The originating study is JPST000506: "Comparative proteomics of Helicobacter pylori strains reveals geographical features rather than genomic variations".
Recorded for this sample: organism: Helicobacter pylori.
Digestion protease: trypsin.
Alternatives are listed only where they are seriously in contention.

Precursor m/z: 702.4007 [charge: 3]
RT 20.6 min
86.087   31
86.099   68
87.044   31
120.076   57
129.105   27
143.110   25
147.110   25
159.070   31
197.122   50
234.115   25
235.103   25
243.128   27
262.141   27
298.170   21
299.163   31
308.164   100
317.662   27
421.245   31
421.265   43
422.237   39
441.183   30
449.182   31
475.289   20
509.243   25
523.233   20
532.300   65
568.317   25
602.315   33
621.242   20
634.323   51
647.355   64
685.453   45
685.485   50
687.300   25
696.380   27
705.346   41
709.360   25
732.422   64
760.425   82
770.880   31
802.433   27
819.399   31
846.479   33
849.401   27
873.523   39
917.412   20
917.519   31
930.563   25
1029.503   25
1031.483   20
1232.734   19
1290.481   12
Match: (cam)-LHLPEILTLTANTVGGTLGK
Certainty: 60%
Competing matches: LH(cam)LPEILTLTANTVGGTLGK, 10%; none of these, 30%
Observed mass: 2104.180 Da
Fragment annotation, assuming the first:
147.110 → y1
475.289 → y5
532.300 → y6
732.422 → y8
846.479 → y9
917.519 → y10
1232.734 → y13
308.164 → b2
421.265 → b3
647.355 → b5
760.425 → b6
873.523 → b7
129.105 → y1-H2O
696.380 → prec-H2O^3+
86.099 → imm L/I